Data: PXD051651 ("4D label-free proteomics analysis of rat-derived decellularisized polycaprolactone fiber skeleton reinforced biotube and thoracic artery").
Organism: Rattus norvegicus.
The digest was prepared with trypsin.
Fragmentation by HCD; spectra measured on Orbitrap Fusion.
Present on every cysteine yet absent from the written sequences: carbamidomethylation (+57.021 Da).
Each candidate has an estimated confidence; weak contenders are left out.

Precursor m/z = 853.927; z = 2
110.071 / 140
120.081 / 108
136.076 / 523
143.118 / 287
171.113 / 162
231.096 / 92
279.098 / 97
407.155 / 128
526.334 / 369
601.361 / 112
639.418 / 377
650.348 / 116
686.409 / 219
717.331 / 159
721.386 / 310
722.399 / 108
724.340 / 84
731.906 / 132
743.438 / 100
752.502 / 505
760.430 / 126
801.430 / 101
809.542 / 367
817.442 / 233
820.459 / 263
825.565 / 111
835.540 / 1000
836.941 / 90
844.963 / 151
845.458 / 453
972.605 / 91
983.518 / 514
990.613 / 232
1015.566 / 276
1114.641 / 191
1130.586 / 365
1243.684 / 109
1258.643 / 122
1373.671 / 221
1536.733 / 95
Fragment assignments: 650.348 (y5) | 721.386 (y6 +A) | 820.459 (y7 +V) | 983.518 (y8 +Y) | 1130.586 (y9 +F) | 1258.643 (y10 +Q) | 1373.671 (y11 +D) | 1536.733 (y12 +Y) | 171.113 (b2 +AV) | 143.118 (a2) | 407.155 (int. YDQ) | 120.081 (imm F) | 136.076 (imm Y)
Top candidate: AVYDQFYVANEFLK
Chance of being right: 99%
Modified residues: none | Intensity explained: 35% | Bond coverage: 8 of 13 | Specificity: one end was not made by the enzyme